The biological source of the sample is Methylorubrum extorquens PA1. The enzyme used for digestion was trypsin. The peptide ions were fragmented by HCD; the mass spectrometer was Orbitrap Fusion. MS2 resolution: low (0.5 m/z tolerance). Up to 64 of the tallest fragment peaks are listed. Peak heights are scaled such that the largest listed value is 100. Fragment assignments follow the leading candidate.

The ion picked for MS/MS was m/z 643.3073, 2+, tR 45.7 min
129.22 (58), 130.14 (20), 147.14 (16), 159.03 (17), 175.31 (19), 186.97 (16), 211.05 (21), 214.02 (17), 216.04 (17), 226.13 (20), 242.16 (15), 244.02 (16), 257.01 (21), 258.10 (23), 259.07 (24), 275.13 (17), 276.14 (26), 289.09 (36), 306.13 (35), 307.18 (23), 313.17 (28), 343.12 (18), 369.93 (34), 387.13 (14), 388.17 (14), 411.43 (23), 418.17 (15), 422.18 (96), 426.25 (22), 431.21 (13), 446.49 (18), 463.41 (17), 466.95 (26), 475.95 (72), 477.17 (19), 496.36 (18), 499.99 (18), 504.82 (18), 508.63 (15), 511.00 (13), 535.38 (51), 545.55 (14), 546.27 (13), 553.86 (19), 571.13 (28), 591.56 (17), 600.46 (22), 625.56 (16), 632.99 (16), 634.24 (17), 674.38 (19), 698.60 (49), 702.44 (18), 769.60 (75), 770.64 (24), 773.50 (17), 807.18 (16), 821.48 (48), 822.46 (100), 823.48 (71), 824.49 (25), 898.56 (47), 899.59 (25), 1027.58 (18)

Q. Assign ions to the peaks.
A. 147.14 -> y1 +K, 275.13 -> y2 +Q, 422.18 -> y3 +F, 535.38 -> y4 +L, 698.60 -> y5 +Y, 769.60 -> y6 +A, 898.56 -> y7 +E, 1027.58 -> y8 +E, 259.07 -> b3 +GSN, 129.22 -> y1-H2O, 242.16 -> b3-NH3, 634.24 -> precursor-H2O++, 770.64 -> y6 13C, 899.59 -> y7 13C

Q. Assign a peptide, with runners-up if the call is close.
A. GSNEEAYLFQK
How sure: confident